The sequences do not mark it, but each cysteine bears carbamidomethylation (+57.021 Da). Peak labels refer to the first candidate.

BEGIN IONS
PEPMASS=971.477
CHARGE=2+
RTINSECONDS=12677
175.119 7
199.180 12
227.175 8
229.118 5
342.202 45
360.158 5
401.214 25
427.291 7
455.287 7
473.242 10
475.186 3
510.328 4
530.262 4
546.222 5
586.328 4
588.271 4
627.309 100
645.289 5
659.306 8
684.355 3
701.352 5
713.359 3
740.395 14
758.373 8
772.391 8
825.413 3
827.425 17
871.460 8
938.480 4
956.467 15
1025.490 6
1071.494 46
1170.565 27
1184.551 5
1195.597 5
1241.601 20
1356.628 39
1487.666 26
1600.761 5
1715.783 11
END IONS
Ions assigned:
- 175.119: y1
- 401.214: y3
- 530.262: y4
- 627.309: y5
- 740.395: y6
- 827.425: y7
- 956.467: y8
- 1071.494: y9
- 1170.565: y10
- 1241.601: y11
- 1356.628: y12
- 1487.666: y13
- 1600.761: y14
- 1715.783: y15
- 227.175: b2
- 342.202: b3
- 455.287: b4
- 586.328: b5
- 701.352: b6
- 772.391: b7
- 871.460: b8
- 1184.551: b11-H2O
- 199.180: a2
- 427.291: a4
- 229.118: int. LD
- 360.158: int. DLM
- 473.242: int. LDLM
- 475.186: int. DLMD
First choice: ILDLMDAVDESIPEPER
Conf.: very strong
Runners-up: none close
Modifications: none
Molecular formula: C83H136N20O31S
Explained intensity: 89%
Cleavages seen: 14 of 16
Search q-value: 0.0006
Precursor neutral mass: 1940.939 Da
Residues the ladder does not order: P15-E16

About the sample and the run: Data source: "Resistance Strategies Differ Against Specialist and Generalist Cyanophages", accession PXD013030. The sample: organism: Synechococcus; treatment: cyanophage infection. The protein sample was treated with trypsin for digestion. Instrument used: Q Exactive. Fragmentation used: HCD.